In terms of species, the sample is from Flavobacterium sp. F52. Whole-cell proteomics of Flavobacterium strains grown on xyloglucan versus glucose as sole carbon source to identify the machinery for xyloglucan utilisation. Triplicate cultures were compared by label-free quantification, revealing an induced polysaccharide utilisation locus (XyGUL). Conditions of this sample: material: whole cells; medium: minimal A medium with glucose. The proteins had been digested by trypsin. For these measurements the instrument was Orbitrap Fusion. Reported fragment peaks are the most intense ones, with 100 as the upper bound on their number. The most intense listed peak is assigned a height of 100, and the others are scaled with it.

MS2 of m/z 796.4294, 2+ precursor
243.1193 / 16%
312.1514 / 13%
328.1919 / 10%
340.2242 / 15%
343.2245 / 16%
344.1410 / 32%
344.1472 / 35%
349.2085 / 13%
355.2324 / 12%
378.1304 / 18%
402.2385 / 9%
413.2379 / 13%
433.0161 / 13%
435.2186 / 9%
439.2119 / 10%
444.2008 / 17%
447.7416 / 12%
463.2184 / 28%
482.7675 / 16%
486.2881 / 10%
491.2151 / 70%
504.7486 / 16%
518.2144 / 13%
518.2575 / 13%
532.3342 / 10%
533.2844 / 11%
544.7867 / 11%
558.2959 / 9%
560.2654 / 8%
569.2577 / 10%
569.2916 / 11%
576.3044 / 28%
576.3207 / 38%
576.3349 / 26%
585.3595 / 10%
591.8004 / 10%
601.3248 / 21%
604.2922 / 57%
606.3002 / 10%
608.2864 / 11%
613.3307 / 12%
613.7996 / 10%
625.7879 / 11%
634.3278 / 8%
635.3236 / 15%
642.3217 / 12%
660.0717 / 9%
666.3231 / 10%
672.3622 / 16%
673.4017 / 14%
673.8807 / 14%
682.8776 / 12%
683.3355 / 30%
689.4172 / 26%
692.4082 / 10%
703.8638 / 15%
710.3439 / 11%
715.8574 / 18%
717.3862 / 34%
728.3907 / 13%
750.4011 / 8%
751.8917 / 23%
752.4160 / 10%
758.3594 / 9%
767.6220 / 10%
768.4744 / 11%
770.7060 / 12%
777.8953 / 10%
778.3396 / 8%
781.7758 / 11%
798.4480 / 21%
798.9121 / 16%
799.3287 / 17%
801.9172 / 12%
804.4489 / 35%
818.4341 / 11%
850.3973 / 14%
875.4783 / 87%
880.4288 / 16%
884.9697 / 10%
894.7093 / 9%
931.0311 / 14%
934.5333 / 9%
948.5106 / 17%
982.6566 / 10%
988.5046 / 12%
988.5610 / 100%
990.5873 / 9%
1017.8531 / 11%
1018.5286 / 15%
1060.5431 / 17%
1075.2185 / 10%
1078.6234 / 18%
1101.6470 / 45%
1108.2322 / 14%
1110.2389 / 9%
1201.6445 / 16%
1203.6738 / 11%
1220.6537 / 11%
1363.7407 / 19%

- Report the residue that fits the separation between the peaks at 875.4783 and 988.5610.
  Here the gap is 113.0827, a match for leucine or isoleucine (L/I) with its residue mass of 113.0841.

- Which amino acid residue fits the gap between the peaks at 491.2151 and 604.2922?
  Between the peaks lies a gap of 113.0771, matching leucine or isoleucine (L/I), for which the residue mass is 113.0841.

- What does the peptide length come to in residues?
  14 residues in total.

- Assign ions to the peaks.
  y(3): 349.2085
y(5): 576.3349
y(6): 689.4172
y(7): 804.4489
y(8): 875.4783
y(9): 988.5610
y(10): 1101.6470
y(12): 1363.7407
b(3): 344.1472
b(4): 491.2151
b(5): 604.2922
b(6): 717.3862
a(4): 463.2184
a(5): 576.3044
DDF internal: 378.1304
LLAD internal: 413.2379

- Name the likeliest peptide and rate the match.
  LDDFLLADILNTTK
Confidence: 99%

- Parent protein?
  Magnesium transport protein CorA (corA, A0ABY0LG41, Flavobacterium anhuiense), residues 83 to 96; the same sequence is also encoded elsewhere (other genes: 1).

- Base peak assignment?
  The annotation at m/z 988.5610 is y(9), which stands for the last 9 residues (LADILNTTK), charge 1+.